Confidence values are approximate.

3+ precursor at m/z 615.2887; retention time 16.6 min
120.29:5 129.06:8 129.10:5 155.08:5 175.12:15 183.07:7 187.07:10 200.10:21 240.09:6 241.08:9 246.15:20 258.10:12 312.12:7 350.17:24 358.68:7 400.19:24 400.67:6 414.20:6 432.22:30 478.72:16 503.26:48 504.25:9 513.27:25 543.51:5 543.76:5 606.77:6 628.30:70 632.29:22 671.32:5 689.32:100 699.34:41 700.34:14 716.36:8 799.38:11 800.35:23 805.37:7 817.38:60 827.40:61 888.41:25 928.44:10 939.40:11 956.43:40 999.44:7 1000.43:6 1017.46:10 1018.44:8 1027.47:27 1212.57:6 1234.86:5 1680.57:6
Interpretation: RNELDAQEAQGEAGEAR
Match confidence: 99%
Modified residues: none
Theoretical neutral mass: 1842.8456 Da
Explained intensity: 88%
Protein: Nulp1-pending protein (CELE_K07A12.1, P90919)
Taxon: Caenorhabditis elegans
Order not shown by the fragments: R1-E3, G14-E15
What each peak is: 689.32 is y7 | 628.30 is b5 | 827.40 is b7 | 817.38 is y8 | 503.26 is y5 | 699.34 is b6 | 956.43 is b8 | 432.22 is y4 | 1027.47 is b9 | 888.41 is y9 | 513.27 is b4 | 400.19 is b3 | 350.17 is b6^2+ | 800.35 is y8-17 | 632.29 is y6 | 200.10 is internal AQ | 246.15 is y2 | 478.72 is b8^2+ | 175.12 is y1 | 258.10 is internal QE | 939.40 is b8-17 | 799.38 is y8-18 | 1017.46 is y10 | 928.44 is a8 | 187.07 is internal DA | 129.06 is internal AG | 999.44 is y10-18 | 400.67 is y8-17^2+ | 240.09 is internal QE-18 | 606.77 is b11^2+ | 1000.43 is y10-17 | 1212.57 is b11 | 414.20 is b7^2+ | 671.32 is b12^2+

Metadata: The sample under study is from Caenorhabditis elegans. The sample: material: embryos; treatment: heat stress (26 °C); extract: GFP-Trap immunoprecipitation. For digestion, trypsin was used. Instrument used: Orbitrap Exploris 480. Fragmentation used: HCD.